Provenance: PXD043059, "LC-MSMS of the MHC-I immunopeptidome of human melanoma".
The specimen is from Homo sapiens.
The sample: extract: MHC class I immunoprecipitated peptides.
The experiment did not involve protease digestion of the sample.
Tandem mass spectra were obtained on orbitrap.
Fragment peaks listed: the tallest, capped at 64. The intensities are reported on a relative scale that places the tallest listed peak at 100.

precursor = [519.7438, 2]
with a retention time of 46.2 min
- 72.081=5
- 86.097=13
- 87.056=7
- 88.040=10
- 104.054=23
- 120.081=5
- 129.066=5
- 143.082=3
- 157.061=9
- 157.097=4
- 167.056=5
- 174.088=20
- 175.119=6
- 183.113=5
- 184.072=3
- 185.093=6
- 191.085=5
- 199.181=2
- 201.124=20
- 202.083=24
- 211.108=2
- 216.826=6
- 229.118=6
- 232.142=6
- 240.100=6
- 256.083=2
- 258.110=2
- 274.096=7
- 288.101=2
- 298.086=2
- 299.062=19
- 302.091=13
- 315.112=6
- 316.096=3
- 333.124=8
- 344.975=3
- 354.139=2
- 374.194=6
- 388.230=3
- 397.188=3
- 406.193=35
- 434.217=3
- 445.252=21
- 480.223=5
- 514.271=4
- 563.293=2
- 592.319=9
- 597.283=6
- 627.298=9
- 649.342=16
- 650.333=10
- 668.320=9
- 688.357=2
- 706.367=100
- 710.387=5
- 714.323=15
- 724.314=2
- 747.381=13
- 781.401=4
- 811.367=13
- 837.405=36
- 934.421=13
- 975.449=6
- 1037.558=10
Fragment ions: 72.081: V immonium, 87.056: a1+, 104.054: M immonium, 120.081: F immonium, 157.097: int(GV), 174.088: a2+, 175.119: y1+, 184.072: b2-H2O+, 202.083: b2+, 232.142: y2+, 315.112: b3-H2O+, 316.096: b3-NH3+, 333.124: b3+, 388.230: y4+, 445.252: y5+, 592.319: y6+, 649.342: y7+, 706.367: y8+, 837.405: y9+
Best hit: NSMGGFGGVGR (prob. 99%)
Explained intensity: 48%
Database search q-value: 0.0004
Protein match: Myelin expression factor 2 (MYEF2, Q9P2K5)
Location: 390-400
Species: Homo sapiens
Order not shown by the fragments: N1-S2, G8-V9